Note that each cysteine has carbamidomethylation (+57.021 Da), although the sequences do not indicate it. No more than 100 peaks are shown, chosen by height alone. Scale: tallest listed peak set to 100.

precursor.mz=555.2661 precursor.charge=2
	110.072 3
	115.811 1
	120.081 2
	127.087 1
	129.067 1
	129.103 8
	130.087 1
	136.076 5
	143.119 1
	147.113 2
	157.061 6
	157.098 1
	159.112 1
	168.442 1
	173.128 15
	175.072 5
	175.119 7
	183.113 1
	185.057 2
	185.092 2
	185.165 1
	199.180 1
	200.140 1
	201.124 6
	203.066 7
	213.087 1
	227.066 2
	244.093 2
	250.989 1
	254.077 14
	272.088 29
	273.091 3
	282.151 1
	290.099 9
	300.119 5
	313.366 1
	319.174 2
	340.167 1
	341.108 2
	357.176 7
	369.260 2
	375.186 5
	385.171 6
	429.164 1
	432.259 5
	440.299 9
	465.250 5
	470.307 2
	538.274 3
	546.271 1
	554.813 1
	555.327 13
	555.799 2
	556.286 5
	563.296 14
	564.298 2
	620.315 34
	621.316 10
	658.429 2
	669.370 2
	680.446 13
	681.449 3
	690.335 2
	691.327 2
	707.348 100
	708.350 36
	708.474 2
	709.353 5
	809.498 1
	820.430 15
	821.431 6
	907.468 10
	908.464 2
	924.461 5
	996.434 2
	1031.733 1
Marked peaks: [(707.35, "y7"), (708.35, "y7 M+1"), (620.32, "y6"), (272.09, "b3-H2O"), (173.13, "SI-CO internal"), (820.43, "y8"), (563.30, "y5"), (907.47, "y9"), (621.32, "y6 M+1"), (290.10, "b3"), (203.07, "b2"), (175.12, "y1"), (385.17, "b4-H2O"), (201.12, "SI internal"), (821.43, "y8 M+1"), (375.19, "SSIS internal"), (175.07, "a2"), (709.35, "y7 M+2"), (273.09, "b3-H2O M+1"), (908.46, "y9 M+1"), (319.17, "y3"), (120.08, "imm F"), (564.30, "y5 M+1"), (185.06, "b2-H2O"), (546.27, "y5-NH3"), (282.15, "y5(2+)"), (183.11, "SI-H2O internal")]
Peptide candidates:
#1 N[Deamidated]SSISGPFGSR, 99%
Mods: deamidation on N1 | Theoretical neutral mass: 1108.5149 Da | Precursor error: +2.5 ppm | Cleavages seen: 7 of 10 | Source protein: Periodic tryptophan protein 1 homolog (PWP1, Q13610) | Residues: 483-493 | Neutral mass: 1108.518 Da

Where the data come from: Sampled organism(s): Homo sapiens. Peptides were produced with trypsin as the protease. Peptide fragmentation: HCD.